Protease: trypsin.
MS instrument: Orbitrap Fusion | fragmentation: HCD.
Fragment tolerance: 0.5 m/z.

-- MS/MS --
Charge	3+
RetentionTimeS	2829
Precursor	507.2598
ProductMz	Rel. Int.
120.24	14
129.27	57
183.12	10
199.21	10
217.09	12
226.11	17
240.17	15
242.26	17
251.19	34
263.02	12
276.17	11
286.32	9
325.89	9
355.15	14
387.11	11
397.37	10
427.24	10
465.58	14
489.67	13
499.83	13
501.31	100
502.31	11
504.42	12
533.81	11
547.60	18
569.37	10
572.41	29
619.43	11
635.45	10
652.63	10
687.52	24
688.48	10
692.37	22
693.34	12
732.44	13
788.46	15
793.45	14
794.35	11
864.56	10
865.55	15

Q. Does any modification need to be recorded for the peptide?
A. No, none to report.

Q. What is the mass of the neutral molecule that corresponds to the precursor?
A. The expression (m/z − 1.00728) × 3 evaluates to 1518.758 Da.

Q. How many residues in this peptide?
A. Peptide length = 13 residues.

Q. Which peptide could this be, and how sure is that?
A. LKFDLDTDAPQEK (confidence 99%)

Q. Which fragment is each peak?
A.
imm F	120.24
y1-H2O+	129.27
b2+	242.26
y4++	251.19
y2+	276.17
y4+	501.31
y4+ isotope	502.31
b4+	504.42
y5+	572.41
b12++ or y6+	687.52
b6+	732.44
y7+	788.46

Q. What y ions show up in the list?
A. y2, y4, y5 and y7.

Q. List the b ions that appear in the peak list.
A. b2, b4 and b6.

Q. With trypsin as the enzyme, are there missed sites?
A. Cleavage was missed after K2, for a total of 1.